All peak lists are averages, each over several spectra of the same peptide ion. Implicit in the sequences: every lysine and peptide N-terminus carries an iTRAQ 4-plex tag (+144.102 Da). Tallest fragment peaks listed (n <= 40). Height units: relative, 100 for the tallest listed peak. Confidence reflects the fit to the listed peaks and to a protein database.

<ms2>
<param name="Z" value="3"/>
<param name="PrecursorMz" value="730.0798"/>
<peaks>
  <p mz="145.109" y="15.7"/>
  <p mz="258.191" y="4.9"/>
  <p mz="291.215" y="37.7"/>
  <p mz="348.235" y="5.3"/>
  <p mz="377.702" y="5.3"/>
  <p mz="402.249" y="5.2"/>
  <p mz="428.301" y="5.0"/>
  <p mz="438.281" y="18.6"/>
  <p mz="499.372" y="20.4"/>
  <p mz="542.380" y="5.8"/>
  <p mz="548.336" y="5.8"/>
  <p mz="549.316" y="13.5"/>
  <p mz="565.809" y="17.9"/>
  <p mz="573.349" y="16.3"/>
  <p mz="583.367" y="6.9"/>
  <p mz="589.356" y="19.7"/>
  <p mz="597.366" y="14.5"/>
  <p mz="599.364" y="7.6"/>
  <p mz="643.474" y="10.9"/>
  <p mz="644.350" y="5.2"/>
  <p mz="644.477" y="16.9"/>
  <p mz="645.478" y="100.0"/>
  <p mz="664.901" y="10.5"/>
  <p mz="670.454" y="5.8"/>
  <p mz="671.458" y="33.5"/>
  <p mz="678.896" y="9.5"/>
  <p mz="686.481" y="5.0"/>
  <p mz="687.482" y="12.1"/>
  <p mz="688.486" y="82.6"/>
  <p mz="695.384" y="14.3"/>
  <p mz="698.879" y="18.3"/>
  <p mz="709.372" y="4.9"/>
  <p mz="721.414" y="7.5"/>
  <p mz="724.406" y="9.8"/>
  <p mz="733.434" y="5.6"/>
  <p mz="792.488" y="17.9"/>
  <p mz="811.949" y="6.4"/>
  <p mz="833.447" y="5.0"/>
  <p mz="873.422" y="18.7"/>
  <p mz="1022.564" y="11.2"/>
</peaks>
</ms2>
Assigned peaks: 291.22 y1+, 438.28 y2+, 695.38 y4+, 698.88 y8++, 644.35 y11+++, 258.19 b1+, 792.49 b4+, 597.37 b6++, 678.90 b7++, 811.95 b9++, 548.34 y3-H2O+, 549.32 y3-NH3+, 724.41 precursor-NH3+++, 145.11 whole tag
Peptide candidates: {"LFKDKEYHEQFK": "very strong"}
Chemical formula: C92[13C]12H158N22[15N]4O25 | Cleavages seen: 8 of 11 | Residues the ladder does not order: F2-D4, K5-E6

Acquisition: Sample origin: Plasmodium falciparum. Fragmentation was done with HCD.